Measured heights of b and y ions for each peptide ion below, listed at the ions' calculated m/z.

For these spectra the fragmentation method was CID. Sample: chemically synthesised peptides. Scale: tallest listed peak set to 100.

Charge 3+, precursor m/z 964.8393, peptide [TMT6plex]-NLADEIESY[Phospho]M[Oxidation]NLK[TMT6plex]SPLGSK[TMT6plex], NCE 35
344.21   14.0 <b(1)>
376.28   26.0 <y(1)>
457.30   20.0 <b(2)>
463.31   9.0 <y(2)>
520.33   25.0 <y(3)>
528.33   16.0 <b(3)>
587.88   24.0 <y(7)^2+>
633.41   10.0 <y(4)>
643.36   100.0 <b(4)>
644.42   43.0 <y(8)^2+>
701.45   20.0 <y(9)^2+>
730.47   93.0 <y(5)>
772.40   32.0 <b(5)>
774.96   8.0 <y(10)^2+>
817.50   82.0 <y(6)>
885.49   45.0 <b(6)>
896.48   9.0 <y(11)^2+>
939.99   34.0 <y(12)^2+>
1004.51   2.0 <y(13)^2+>
1014.53   34.0 <b(7)>
1038.51   63.0 <b(13)^2+>
1061.06   21.0 <y(14)^2+>
1082.03   7.0 <b(14)^2+>
1101.56   10.0 <b(8)>
1125.58   33.0 <y(15)^2+>
1130.55   6.0 <b(15)^2+>
1174.76   26.0 <y(7)>
1183.09   9.0 <y(16)^2+>
1187.09   31.0 <b(16)^2+>
1215.60   6.0 <b(17)^2+>
1218.61   22.0 <y(17)^2+>
1259.12   7.0 <b(18)^2+>
1275.15   10.0 <y(18)^2+>
1287.84   14.0 <y(8)>
1344.59   4.0 <b(9)>
1401.88   2.0 <y(9)>
1491.63   3.0 <b(10)>
1548.92   2.0 <y(10)>
1605.67   4.0 <b(11)>
1718.75   3.0 <b(12)>

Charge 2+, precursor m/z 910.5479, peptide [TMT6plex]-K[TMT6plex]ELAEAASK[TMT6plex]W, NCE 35
460.76   11.0 <y(6)^2+>
515.32   3.0 <b(5)^2+>
550.84   3.0 <b(6)^2+>
562.36   14.0 <y(2)>
586.36   9.0 <b(7)^2+>
587.43   22.0 <b(1)>
629.87   2.0 <b(8)^2+>
649.39   20.0 <y(3)>
716.47   28.0 <b(2)>
720.42   19.0 <y(4)>
791.46   59.0 <y(5)>
808.50   100.0 <b(9)^2+>
829.55   19.0 <b(3)>
900.59   30.0 <b(4)>
920.50   9.0 <y(6)>
991.54   18.0 <y(7)>
1029.63   37.0 <b(5)>
1100.67   19.0 <b(6)>
1104.63   24.0 <y(8)>
1171.71   20.0 <b(7)>
1233.67   22.0 <y(9)>
1258.74   12.0 <b(8)>

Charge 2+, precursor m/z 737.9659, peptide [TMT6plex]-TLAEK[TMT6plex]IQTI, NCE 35
331.22   8.0 <b(1)>
416.28   3.0 <y(5)^2+>
444.30   8.0 <b(2)>
501.32   29.0 <b(5)^2+>
515.34   8.0 <b(3)>
516.32   2.0 <y(7)^2+>
557.87   42.0 <b(6)^2+>
572.86   1.0 <y(8)^2+>
621.89   100.0 <b(7)^2+>
644.38   14.0 <b(4)>
672.42   65.0 <b(8)^2+>
831.55   16.0 <y(5)>
960.59   11.0 <y(6)>
1001.64   4.0 <b(5)>
1031.63   15.0 <y(7)>
1114.72   8.0 <b(6)>
1144.71   13.0 <y(8)>
1242.78   2.0 <b(7)>

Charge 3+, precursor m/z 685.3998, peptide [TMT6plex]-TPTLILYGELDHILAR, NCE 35
246.16   5.0 <y(2)>
305.20   11.0 <y(5)^2+>
331.22   6.0 <b(1)>
359.24   18.0 <y(3)>
362.71   3.0 <y(6)^2+>
419.25   8.0 <y(7)^2+>
472.32   18.0 <y(4)>
483.77   3.0 <y(8)^2+>
512.28   15.0 <y(9)^2+>
529.32   7.0 <b(3)>
593.81   47.0 <y(10)^2+>
609.38   38.0 <y(5)>
642.40   75.0 <b(4)>
650.36   23.0 <y(11)^2+>
706.90   3.0 <y(12)^2+>
724.41   44.0 <y(6)>
755.49   100.0 <b(5)>
791.94   28.0 <b(12)^2+>
837.49   29.0 <y(7)>
848.48   23.0 <b(13)^2+>
862.49   10.0 <y(15)^2+>
868.57   75.0 <b(6)>
905.02   25.0 <b(14)^2+>
940.54   18.0 <b(15)^2+>
966.54   16.0 <y(8)>
1023.56   68.0 <y(9)>
1031.63   9.0 <b(7)>
1088.66   5.0 <b(8)>
1186.62   35.0 <y(10)>
1217.70   6.0 <b(9)>
1299.71   8.0 <y(11)>
1330.78   2.0 <b(10)>
1445.81   7.0 <b(11)>

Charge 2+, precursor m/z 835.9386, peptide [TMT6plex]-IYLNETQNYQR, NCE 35
303.18   4.0 <y(2)>
343.25   49.0 <b(1)>
405.20   1.0 <y(6)^2+>
466.24   7.0 <y(3)>
469.72   9.0 <y(7)^2+>
506.32   58.0 <b(2)>
580.28   14.0 <y(4)>
583.28   8.0 <y(9)^2+>
619.40   40.0 <b(3)>
664.82   1.0 <y(10)^2+>
708.34   13.0 <y(5)>
733.44   38.0 <b(4)>
809.39   81.0 <y(6)>
862.49   59.0 <b(5)>
938.43   25.0 <y(7)>
963.53   20.0 <b(6)>
1052.48   65.0 <y(8)>
1091.59   21.0 <b(7)>
1165.56   52.0 <y(9)>
1205.64   18.0 <b(8)>
1328.62   100.0 <y(10)>
1368.70   12.0 <b(9)>
1496.76   17.0 <b(10)>

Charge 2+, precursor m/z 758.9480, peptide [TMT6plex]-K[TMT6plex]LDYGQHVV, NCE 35
354.21   3.0 <y(3)>
539.29   1.0 <y(5)>
582.34   9.0 <b(6)^2+>
587.43   4.0 <b(1)>
650.87   100.0 <b(7)^2+>
700.51   62.0 <b(2)>
702.36   19.0 <y(6)>
815.54   33.0 <b(3)>
817.38   2.0 <y(7)>
930.47   1.0 <y(8)>
978.60   2.0 <b(4)>
1035.62   2.0 <b(5)>
1163.68   11.0 <b(6)>

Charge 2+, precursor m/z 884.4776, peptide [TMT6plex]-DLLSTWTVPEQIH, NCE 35
269.16   2.3 <y(2)>
345.20   5.7 <b(1)>
397.22   2.3 <y(3)>
458.28   5.7 <b(2)>
571.37   11.4 <b(3)>
623.31   100.0 <y(5)>
658.40   8.0 <b(4)>
722.38   8.0 <y(6)>
759.45   13.6 <b(5)>
823.43   8.0 <y(7)>
945.52   19.3 <b(6)>
1009.51   5.7 <y(8)>
1046.57   33.0 <b(7)>
1110.56   4.5 <y(9)>
1145.64   90.9 <b(8)>
1197.59   6.8 <y(10)>
1310.67   2.3 <y(11)>
1371.74   6.8 <b(10)>
1423.76   2.3 <y(12)>
1499.79   9.1 <b(11)>
1612.88   20.5 <b(12)>

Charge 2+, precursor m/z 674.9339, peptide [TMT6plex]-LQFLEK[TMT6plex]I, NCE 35
343.25   10.0 <b(1)>
471.31   6.7 <b(2)>
489.36   16.7 <y(2)>
609.39   100.0 <b(6)^2+>
618.40   76.7 <y(3)>
731.47   13.3 <b(4)>
860.51   13.3 <b(5)>
878.55   6.7 <y(5)>
1006.61   16.7 <y(6)>

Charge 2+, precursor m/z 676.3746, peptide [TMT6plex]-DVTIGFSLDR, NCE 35
290.15   3.0 <y(2)>
345.20   59.0 <b(1)>
403.23   4.0 <y(3)>
404.22   1.0 <y(7)^2+>
444.27   26.0 <b(2)>
454.75   4.0 <y(8)^2+>
490.26   9.0 <y(4)>
545.31   38.0 <b(3)>
637.33   10.0 <y(5)>
658.40   60.0 <b(4)>
694.35   32.0 <y(6)>
715.42   39.0 <b(5)>
807.44   21.0 <y(7)>
862.49   38.0 <b(6)>
908.48   50.0 <y(8)>
949.52   26.0 <b(7)>
1007.55   52.0 <y(9)>
1062.60   7.0 <b(8)>
1177.63   100.0 <b(9)>

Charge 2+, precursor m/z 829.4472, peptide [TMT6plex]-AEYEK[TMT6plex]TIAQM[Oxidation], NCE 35
294.11   2.0 <y(2)>
301.21   4.0 <b(1)>
365.15   2.0 <y(3)>
430.25   12.0 <b(2)>
478.23   1.0 <y(4)>
540.31   9.0 <b(5)^2+>
579.28   1.0 <y(5)>
590.83   18.0 <b(6)^2+>
593.31   4.0 <b(3)>
647.38   73.0 <b(7)^2+>
682.89   72.0 <b(8)^2+>
722.36   15.0 <b(4)>
746.92   100.0 <b(9)^2+>
936.54   8.0 <y(6)>
1065.58   4.0 <y(7)>
1079.61   6.0 <b(5)>
1180.66   5.0 <b(6)>
1228.64   7.0 <y(8)>
1293.75   14.0 <b(7)>
1357.69   3.0 <y(9)>
1364.78   14.0 <b(8)>
1492.84   1.0 <b(9)>

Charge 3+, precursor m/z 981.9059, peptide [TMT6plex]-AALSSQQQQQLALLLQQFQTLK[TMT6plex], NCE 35
372.24   2.5 <b(2)>
376.28   100.0 <y(1)>
485.33   10.0 <b(3)>
489.36   52.5 <y(2)>
561.33   2.5 <y(7)^2+>
572.36   12.5 <b(4)>
590.41   45.0 <y(3)>
659.39   2.5 <b(5)>
674.41   2.5 <y(9)^2+>
718.47   37.5 <y(4)>
730.96   2.5 <y(10)^2+>
787.45   7.5 <b(6)>
865.53   55.0 <y(5)>
887.05   2.5 <y(13)^2+>
915.51   10.0 <b(7)>
951.07   5.0 <y(14)^2+>
993.59   27.5 <y(6)>
1043.57   10.0 <b(8)>
1121.65   42.5 <y(7)>
1171.63   10.0 <b(9)>
1234.74   20.0 <y(8)>
1299.69   7.5 <b(10)>
1347.82   7.5 <y(9)>
1412.77   15.0 <b(11)>
1460.90   2.5 <y(10)>
1483.81   17.5 <b(12)>
1596.89   25.0 <b(13)>
1709.97   27.5 <b(14)>
1823.06   17.5 <b(15)>
1951.12   5.0 <b(16)>

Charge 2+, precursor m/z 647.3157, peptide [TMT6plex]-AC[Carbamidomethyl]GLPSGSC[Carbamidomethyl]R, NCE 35
283.62   1.0 <y(5)^2+>
301.21   17.0 <b(1)>
335.15   2.0 <y(2)>
422.18   2.0 <y(3)>
461.24   15.0 <b(2)>
479.20   5.0 <y(4)>
518.26   36.0 <b(3)>
566.24   5.0 <y(5)>
631.34   100.0 <b(4)>
663.29   57.0 <y(6)>
728.40   2.0 <b(5)>
776.37   7.0 <y(7)>
815.43   15.0 <b(6)>
833.39   25.0 <y(8)>
872.45   10.0 <b(7)>
959.48   14.0 <b(8)>
993.42   33.0 <y(9)>
1119.51   12.0 <b(9)>

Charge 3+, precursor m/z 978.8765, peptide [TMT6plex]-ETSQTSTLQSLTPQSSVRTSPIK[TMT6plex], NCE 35
359.21   11.1 <b(1)>
376.28   29.2 <y(1)>
387.75   1.4 <y(5)^2+>
460.26   8.3 <b(2)>
465.80   2.8 <y(6)^2+>
489.36   2.8 <y(2)>
515.33   4.2 <y(7)^2+>
547.29   13.9 <b(3)>
558.85   6.9 <y(8)^2+>
586.41   22.2 <y(3)>
602.37   6.9 <y(9)^2+>
666.40   2.8 <y(10)^2+>
673.44   15.3 <y(4)>
675.35   23.6 <b(4)>
714.92   66.7 <y(11)^2+>
765.45   47.2 <y(12)^2+>
774.49   19.4 <y(5)>
776.40   26.4 <b(5)>
821.99   25.0 <y(13)^2+>
863.43   19.4 <b(6)>
865.50   41.7 <y(14)^2+>
929.53   40.3 <y(15)^2+>
930.59   27.8 <y(6)>
964.48   100.0 <b(7)>
986.08   8.3 <y(16)^2+>
1029.66   4.2 <y(7)>
1036.60   19.4 <y(17)^2+>
1077.56   26.4 <b(8)>
1080.12   34.7 <y(18)^2+>
1081.07   19.4 <b(18)^2+>
1116.69   18.1 <y(8)>
1130.64   36.1 <y(19)^2+>
1131.59   13.9 <b(19)^2+>
1175.11   19.4 <b(20)^2+>
1194.67   16.7 <y(20)^2+>
1203.73   9.7 <y(9)>
1205.62   27.8 <b(9)>
1223.63   4.2 <b(21)^2+>
1238.18   26.4 <y(21)^2+>
1280.18   37.5 <b(22)^2+>
1288.71   50.0 <y(22)^2+>
1292.65   8.3 <b(10)>
1331.78   5.6 <y(10)>
1405.74   11.1 <b(11)>
1428.84   81.9 <y(11)>
1506.78   33.3 <b(12)>
1529.88   16.7 <y(12)>
1603.84   1.4 <b(13)>
1642.97   5.6 <y(13)>
1730.00   8.3 <y(14)>
1731.90   5.6 <b(14)>
1858.06   4.2 <y(15)>

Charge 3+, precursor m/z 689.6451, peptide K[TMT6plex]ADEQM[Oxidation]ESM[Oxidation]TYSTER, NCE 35
272.67   6.9 <b(3)^2+>
304.16   6.9 <y(2)>
401.22   6.9 <b(5)^2+>
405.21   27.6 <y(3)>
429.30   6.9 <b(2)>
452.20   3.4 <y(7)^2+>
474.74   17.2 <b(6)^2+>
492.24   75.9 <y(4)>
495.71   10.3 <y(8)^2+>
539.26   48.3 <b(7)^2+>
544.33   17.2 <b(3)>
560.23   10.3 <y(9)^2+>
582.77   20.7 <b(8)^2+>
633.75   24.1 <y(10)^2+>
655.30   100.0 <y(5)>
656.29   48.3 <b(9)^2+>
673.37   34.5 <b(4)>
697.78   13.8 <y(11)^2+>
706.82   10.3 <b(10)^2+>
756.35   41.4 <y(6)>
762.30   3.4 <y(12)^2+>
788.35   51.7 <b(11)^2+>
801.43   17.2 <b(5)>
831.86   27.6 <b(12)^2+>
882.39   10.3 <b(13)^2+>
903.39   20.7 <y(7)>
946.91   27.6 <b(14)^2+>
948.47   13.8 <b(6)>
990.42   27.6 <y(8)>
1077.51   3.4 <b(7)>
1119.46   17.2 <y(9)>
1164.54   3.4 <b(8)>
1266.50   3.4 <y(10)>